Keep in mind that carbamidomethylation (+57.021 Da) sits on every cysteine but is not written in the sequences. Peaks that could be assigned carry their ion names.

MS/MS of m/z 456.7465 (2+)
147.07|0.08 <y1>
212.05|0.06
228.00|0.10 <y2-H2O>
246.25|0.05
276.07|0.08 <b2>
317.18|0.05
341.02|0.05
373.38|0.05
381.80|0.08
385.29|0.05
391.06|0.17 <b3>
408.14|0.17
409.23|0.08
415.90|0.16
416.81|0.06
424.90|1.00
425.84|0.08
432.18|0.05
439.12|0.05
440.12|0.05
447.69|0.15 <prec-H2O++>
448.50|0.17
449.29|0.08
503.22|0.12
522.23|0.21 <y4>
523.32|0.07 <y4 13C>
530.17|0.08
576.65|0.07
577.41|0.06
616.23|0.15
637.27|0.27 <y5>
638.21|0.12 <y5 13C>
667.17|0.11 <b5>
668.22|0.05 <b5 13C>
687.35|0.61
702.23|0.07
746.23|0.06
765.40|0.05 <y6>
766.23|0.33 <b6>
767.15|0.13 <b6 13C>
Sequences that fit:
  M(ox)KDIYVK, 99%
Modified residues: oxidation on M1
Elemental formula: C41H69N9O12S
Error: -0.2 ppm
Share of listed intensity explained: 35%
Backbone bonds with an ion: 5 of 6
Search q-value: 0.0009
Precursor neutral mass: 911.478 Da
Order taken from the database: I4-Y5

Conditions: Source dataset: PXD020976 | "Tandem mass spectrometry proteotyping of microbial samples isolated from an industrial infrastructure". Cell pellets lysed in LDS buffer with bead-beating, short SDS-PAGE migration, in-gel trypsin digestion, nanoLC C18 gradient, LTQ-Orbitrap XL MS/MS. Proteolysis was carried out with trypsin. Low-resolution MS/MS; allow 0.5 m/z on fragment masses.